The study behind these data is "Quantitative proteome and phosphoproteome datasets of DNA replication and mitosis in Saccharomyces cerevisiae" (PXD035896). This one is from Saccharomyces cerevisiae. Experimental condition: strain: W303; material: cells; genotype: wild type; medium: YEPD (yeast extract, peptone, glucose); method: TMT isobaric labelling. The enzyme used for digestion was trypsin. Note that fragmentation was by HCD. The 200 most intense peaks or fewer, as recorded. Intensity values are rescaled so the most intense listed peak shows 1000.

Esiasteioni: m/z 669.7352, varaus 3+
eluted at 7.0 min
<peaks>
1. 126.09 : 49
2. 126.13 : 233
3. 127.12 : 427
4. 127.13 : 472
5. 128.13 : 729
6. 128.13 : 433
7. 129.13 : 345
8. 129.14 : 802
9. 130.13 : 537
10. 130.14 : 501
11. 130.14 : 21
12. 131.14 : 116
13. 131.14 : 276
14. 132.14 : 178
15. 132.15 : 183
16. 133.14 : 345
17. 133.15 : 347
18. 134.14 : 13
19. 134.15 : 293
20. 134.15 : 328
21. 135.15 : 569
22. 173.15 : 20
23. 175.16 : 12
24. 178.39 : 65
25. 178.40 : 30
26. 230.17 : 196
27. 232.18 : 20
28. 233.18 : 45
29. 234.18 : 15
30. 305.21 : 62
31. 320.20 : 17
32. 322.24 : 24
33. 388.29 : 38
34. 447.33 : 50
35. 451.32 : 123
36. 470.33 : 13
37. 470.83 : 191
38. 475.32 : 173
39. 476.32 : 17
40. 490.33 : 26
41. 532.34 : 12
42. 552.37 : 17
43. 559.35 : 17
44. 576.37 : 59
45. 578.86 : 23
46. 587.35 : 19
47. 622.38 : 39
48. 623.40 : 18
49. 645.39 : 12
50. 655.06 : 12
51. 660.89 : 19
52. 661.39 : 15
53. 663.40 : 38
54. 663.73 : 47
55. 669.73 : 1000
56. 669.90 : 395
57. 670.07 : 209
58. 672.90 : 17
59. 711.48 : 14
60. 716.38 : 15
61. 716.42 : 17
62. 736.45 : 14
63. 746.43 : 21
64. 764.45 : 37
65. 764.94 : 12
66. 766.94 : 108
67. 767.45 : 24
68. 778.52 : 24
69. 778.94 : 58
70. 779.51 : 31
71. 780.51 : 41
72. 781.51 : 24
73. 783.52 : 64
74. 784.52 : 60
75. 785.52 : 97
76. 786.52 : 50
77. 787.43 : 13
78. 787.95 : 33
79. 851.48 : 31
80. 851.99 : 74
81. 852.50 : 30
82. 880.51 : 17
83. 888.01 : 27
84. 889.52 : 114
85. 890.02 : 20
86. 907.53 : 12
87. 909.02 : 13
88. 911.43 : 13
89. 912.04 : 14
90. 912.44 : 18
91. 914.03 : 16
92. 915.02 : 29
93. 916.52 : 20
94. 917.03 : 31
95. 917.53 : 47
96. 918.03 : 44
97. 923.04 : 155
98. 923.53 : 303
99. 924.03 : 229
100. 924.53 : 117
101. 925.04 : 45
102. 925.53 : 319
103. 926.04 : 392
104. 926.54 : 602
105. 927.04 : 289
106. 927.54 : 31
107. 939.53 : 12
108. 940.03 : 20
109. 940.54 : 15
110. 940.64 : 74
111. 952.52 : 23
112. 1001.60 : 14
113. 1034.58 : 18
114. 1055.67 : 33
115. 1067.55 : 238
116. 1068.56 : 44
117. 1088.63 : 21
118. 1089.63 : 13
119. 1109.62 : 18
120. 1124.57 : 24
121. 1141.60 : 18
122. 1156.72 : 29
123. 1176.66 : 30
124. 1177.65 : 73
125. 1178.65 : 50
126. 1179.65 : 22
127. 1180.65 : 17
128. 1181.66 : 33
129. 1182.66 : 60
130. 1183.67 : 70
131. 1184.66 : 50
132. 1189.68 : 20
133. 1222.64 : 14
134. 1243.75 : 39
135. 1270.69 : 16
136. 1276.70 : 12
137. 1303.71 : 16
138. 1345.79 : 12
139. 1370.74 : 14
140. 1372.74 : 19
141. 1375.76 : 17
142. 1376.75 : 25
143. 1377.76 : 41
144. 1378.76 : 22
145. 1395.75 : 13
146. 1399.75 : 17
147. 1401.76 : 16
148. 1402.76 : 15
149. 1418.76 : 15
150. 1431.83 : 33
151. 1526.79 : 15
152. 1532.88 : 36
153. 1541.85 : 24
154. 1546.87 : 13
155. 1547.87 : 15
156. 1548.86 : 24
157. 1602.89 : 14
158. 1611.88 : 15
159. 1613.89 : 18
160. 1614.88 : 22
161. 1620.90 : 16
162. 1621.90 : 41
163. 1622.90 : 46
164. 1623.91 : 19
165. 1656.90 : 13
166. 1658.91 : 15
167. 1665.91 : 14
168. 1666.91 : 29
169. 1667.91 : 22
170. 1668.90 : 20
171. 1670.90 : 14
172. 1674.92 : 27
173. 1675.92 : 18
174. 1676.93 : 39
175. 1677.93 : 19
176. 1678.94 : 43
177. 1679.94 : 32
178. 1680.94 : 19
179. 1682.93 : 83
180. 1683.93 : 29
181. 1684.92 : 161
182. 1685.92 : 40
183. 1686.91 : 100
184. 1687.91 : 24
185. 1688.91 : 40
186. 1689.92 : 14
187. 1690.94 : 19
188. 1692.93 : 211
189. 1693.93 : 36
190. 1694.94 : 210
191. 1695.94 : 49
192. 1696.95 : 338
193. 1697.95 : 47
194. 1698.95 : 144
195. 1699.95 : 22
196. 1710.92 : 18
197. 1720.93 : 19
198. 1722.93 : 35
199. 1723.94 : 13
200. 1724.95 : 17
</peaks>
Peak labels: 451.32 [y1 +K(+304.21)]; 940.64 [y3 +GK(+304.21)]; 470.83 [y3 2+]; 1055.67 [y4 +D]; 1156.72 [y5 +T]; 578.86 [y5 2+]; 1243.75 [y6 +S]; 622.38 [y6 2+]; 672.90 [y7 2+ +T]; 1431.83 [y8 +S]; 716.42 [y8 2+]; 1532.88 [y9 +T]; 766.94 [y9 2+]; 475.32 [b1 +(+304.21)-K(+42.01)]; 576.37 [b2 +T]; 663.40 [b3 +S]; 764.45 [b4 +T]; 851.48 [b5 +S]; 952.52 [b6 +T]; 1067.55 [b7 +D]; 1124.57 [b8 +G]; 778.94 [b9 2+ +K(+304.21)]; 645.39 [b3-H2O]; 746.43 [b4-H2O]; 447.33 [a1]; 736.45 [a4]; 924.53 [a6]; 669.73 [parent 3+]; 126.09 [imm K(ac)-NH3]; 305.21 [whole tag]; 126.13 [reporter ion]; 127.12 [reporter ion]; 127.13 [reporter ion]; 128.13 [reporter ion]; 128.13 [reporter ion]; 129.13 [reporter ion]; 129.14 [reporter ion]; 130.13 [reporter ion]; 130.14 [reporter ion]; 130.14 [reporter ion]; 131.14 [reporter ion]; 131.14 [reporter ion]; 132.14 [reporter ion]; 132.15 [reporter ion]; 133.14 [reporter ion]; 133.15 [reporter ion]; 134.14 [reporter ion]; 134.15 [reporter ion]; 134.15 [reporter ion]; 135.15 [reporter ion]; 476.32 [b1 iso1]; 670.07 [parent 3+ iso1]; 767.45 [y9 2+ iso1]; 1068.56 [b7 iso1]
Peptide call: (+304.21)-K(+42.01)TSTSTDGK(+304.21)K(+304.21) (90%)
PTMs: a TMTpro tag on the N-terminus, acetylation on K1, a TMTpro tag on K9 and a TMTpro tag on K10; Intensity explained: 57%; Bonds covered: 9 of 9; From protein: Histone H2B.1 (HTB1, P02293); Residues: 23-32; Protein's organism: Saccharomyces cerevisiae; Neutral mass: 2006.184 Da; Residues whose order the peaks leave open: none